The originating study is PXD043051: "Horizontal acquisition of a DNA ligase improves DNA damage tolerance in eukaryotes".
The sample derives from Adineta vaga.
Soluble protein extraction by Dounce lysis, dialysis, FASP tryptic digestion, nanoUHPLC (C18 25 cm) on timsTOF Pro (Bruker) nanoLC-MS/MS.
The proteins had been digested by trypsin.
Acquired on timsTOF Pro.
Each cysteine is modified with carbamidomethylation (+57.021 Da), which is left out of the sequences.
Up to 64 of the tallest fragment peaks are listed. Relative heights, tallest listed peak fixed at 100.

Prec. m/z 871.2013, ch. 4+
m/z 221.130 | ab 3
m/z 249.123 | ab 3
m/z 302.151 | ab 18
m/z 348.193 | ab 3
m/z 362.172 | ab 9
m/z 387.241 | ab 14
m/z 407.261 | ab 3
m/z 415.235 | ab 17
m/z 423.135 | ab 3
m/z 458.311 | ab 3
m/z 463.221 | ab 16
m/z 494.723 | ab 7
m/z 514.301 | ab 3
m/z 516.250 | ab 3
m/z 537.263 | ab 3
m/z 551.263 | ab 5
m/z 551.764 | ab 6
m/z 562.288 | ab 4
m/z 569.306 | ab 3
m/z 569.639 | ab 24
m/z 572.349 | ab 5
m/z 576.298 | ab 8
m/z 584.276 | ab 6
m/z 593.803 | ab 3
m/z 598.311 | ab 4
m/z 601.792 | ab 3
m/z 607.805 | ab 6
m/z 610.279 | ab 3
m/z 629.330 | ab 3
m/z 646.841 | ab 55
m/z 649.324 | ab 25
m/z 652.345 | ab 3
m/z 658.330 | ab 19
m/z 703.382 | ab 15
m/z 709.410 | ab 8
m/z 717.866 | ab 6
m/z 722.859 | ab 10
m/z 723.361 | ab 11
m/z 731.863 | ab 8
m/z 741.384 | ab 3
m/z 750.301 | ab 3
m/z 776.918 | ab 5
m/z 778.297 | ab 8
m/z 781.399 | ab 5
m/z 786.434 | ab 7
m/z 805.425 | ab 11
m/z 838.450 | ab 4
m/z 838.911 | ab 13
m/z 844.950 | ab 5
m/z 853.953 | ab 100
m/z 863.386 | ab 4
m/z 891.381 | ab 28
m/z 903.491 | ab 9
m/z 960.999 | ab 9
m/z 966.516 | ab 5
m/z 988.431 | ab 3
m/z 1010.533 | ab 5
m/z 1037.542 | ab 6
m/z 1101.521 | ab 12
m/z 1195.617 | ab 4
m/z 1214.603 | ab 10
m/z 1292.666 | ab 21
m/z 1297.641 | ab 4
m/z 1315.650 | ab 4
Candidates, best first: {"FCDAFHIPIITFVDVPGFLPGTAQEHNGIIR": 0.99}
Share of listed intensity explained: 89%; Neutral mass: 3480.776 Da; Residues whose order the peaks leave open: F1-D3, A4-H6, G21-T22, G28-R31
Fragment ions:
mz,ion
221.130,int(TF-CO)
249.123,int(TF)
302.151,int(PGF)
348.193,int(TFV)
362.172,int(FVD)
415.235,int(PGFL)
423.135,b3
458.311,y4
463.221,int(TFVD)
494.723,b8++
551.263,b9++
551.764,b9++ 13C
569.306,int(PGFLPG)
569.639,y16+++
572.349,y5
598.311,y11++
607.805,b10++
646.841,y12++
649.324,b11-H2O++
658.330,b11++
703.382,y13++
709.410,y6
722.859,b12-H2O++
723.361,b12-H2O++ 13C
731.863,b12++
750.301,a6
776.918,y14++
778.297,b6
781.399,b13++
805.425,y15++
838.450,y7
838.911,b14++
844.950,y16-H2O++
853.953,y16++
863.386,a7
891.381,b7
903.491,y17++
960.999,y18++
966.516,y8
988.431,b8
1010.533,y19++
1037.542,y9
1101.521,b9
1195.617,y11
1214.603,b10
1292.666,y12
1297.641,b11-H2O
1315.650,b11